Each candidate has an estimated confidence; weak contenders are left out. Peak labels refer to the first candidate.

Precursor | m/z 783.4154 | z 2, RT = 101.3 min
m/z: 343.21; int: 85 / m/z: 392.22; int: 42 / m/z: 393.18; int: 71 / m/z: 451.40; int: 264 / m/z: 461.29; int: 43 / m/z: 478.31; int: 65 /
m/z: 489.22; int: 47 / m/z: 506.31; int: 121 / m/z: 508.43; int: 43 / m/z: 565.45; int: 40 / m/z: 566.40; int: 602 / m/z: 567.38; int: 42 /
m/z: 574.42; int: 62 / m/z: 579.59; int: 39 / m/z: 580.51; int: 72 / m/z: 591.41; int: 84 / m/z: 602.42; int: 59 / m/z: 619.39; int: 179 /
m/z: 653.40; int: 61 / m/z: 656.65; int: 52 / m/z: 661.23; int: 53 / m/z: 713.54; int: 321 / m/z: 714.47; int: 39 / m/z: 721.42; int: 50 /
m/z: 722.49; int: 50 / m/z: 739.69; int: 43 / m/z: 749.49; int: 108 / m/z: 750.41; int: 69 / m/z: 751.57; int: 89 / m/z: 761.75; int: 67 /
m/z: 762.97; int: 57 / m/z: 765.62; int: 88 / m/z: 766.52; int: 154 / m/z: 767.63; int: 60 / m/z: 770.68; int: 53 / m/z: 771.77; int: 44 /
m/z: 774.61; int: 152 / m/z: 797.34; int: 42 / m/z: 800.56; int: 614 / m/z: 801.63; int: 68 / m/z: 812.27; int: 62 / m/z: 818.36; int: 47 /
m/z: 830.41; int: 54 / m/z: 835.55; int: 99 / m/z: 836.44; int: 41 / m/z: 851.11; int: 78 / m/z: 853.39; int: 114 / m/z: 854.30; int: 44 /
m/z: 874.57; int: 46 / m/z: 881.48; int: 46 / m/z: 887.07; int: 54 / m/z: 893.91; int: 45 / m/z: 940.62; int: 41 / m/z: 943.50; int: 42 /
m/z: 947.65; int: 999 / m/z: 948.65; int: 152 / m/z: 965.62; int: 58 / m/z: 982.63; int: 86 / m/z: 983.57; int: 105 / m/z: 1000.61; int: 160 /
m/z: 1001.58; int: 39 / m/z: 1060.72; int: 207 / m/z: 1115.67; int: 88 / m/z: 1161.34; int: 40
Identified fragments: 451.40 = y1, 566.40 = y2, 713.54 = y3, 800.56 = y4, 947.65 = y5, 1060.72 = y6, 343.21 = b3, 506.31 = b4, 619.39 = b5, 766.52 = b6, 853.39 = b7, 1000.61 = b8, 1115.67 = b9, 489.22 = b4-NH3, 602.42 = b5-NH3, 749.49 = b6-NH3, 835.55 = b7-H2O, 982.63 = b8-H2O, 983.57 = b8-NH3, 478.31 = a4, 591.41 = a5, 774.61 = parent-H2O++, 567.38 = y2 isotope, 714.47 = y3 isotope, 767.63 = b6 isotope, 801.63 = y4 isotope, 854.30 = b7 isotope, 948.65 = y5 isotope, 1001.58 = b8 isotope
Match: LNDYIFSFDK(tmtpro)
Assignment confidence: 0.99
Not ruled out: none
Modifications: a TMTpro tag on K10
Chemical formula: C68[13C]7H109N13[15N]2O21
Theoretical neutral mass: 1564.8098 Da
Precursor error: +4.1 ppm
From protein: Arginine--tRNA ligase, cytoplasmic (RARS1, P54136)
Order not fixed by the main ion series: L1-D3

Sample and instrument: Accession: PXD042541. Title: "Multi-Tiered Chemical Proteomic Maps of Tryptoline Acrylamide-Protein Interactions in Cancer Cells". organism=Homo sapiens. The sample: strain: Ramos; material: cells. Enzymatic digestion was performed using trypsin. The method of fragmentation was CID. Fragment tolerance: 0.5 m/z.